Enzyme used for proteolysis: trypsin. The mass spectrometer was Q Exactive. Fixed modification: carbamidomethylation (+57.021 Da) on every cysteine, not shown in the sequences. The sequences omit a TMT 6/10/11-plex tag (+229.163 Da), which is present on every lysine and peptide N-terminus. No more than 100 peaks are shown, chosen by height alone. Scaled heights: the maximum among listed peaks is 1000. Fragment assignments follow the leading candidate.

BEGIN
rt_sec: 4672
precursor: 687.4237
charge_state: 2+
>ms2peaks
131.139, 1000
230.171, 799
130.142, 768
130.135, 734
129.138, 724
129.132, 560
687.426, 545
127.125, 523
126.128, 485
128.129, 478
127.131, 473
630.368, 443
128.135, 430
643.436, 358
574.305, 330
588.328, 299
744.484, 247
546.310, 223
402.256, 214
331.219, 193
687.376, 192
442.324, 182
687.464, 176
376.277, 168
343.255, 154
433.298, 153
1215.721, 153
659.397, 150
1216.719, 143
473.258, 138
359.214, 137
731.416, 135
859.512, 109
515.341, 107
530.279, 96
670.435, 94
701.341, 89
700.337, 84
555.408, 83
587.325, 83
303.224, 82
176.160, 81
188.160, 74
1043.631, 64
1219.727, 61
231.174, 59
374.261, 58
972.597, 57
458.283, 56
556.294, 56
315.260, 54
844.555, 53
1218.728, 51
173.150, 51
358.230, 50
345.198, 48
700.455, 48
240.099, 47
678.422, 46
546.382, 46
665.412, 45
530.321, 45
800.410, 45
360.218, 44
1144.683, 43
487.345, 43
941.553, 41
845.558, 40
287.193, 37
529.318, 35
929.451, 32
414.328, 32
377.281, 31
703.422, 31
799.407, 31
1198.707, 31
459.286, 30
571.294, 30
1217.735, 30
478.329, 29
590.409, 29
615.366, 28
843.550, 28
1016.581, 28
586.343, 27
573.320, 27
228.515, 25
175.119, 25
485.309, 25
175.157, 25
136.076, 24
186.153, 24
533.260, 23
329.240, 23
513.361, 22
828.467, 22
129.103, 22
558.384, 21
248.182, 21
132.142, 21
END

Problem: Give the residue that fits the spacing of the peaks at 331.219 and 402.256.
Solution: Spacing 71.037 -> alanine (A), residue mass 71.037.

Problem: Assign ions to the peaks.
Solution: 131.139 is reporter ion, 230.171 is intact tag, 130.142 is reporter ion, 130.135 is reporter ion, 129.138 is reporter ion, 129.132 is reporter ion, 687.426 is precursor++, 127.125 is reporter ion, 126.128 is reporter ion, 128.129 is reporter ion, 127.131 is reporter ion, 630.368 is b4, 128.135 is reporter ion, 643.436 is y4, 744.484 is y5, 402.256 is b2, 331.219 is b1, 376.277 is y1, 433.298 is y2, 731.416 is b5, 859.512 is y6, 515.341 is b3, 303.224 is a1, 1043.631 is y8, 231.174 is intact tag M+1, 374.261 is a2, 972.597 is y7, 678.422 is precursor-H2O++, 546.382 is y3, 487.345 is a3, 941.553 is b7, 377.281 is y1 M+1, 703.422 is a5, 828.467 is b6, 132.142 is reporter ion M+1

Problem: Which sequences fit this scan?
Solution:
#1 TAIDTPLGK (confident)

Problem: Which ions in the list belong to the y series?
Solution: y1, y2, y3, y4, y5, y6, y7 and y8.

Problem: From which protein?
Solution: Pentafunctional AROM polypeptide (ARO1, P08566), residues 148 to 156.